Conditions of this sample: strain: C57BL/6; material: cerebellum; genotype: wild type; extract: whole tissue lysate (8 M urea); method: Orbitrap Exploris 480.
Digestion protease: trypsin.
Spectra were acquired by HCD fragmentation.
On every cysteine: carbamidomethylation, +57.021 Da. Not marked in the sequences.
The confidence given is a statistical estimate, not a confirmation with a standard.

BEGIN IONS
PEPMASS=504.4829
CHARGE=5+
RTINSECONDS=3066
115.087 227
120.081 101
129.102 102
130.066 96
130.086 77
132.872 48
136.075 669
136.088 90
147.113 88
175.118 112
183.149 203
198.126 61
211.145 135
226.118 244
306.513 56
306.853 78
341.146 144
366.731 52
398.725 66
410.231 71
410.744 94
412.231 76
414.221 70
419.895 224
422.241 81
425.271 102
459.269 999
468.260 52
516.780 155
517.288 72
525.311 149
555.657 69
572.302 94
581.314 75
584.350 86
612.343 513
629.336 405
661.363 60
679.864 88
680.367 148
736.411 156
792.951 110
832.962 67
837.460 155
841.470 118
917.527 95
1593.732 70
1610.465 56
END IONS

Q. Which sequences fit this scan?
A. RPGTLSPQPLLTPQDPAALSFRR
Estimated probability: 0.99
Could also be: n/a

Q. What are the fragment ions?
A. 175.118 (y1 +R); 410.744 (y7++); 917.527 (y8 +P); 459.269 (y8++); 306.513 (y8+++); 516.780 (y9++ +D); 629.336 (y11++ +PQ); 419.895 (y11+++); 679.864 (y12++ +T); 736.411 (y13++ +L); 792.951 (y14++ +L); 841.470 (y15++ +P); 412.231 (b4); 525.311 (b5 +L); 612.343 (b6 +S); 837.460 (b8 +PQ); 572.302 (y10-NH3++); 832.962 (y15-NH3++); 410.231 (b8-H2O++); 584.350 (a6); 183.149 (int(PL-CO)); 198.126 (int(PQ-CO)); 211.145 (int(PL)); 226.118 (int(PQ)); 341.146 (int(PQD)); 120.081 (F immonium)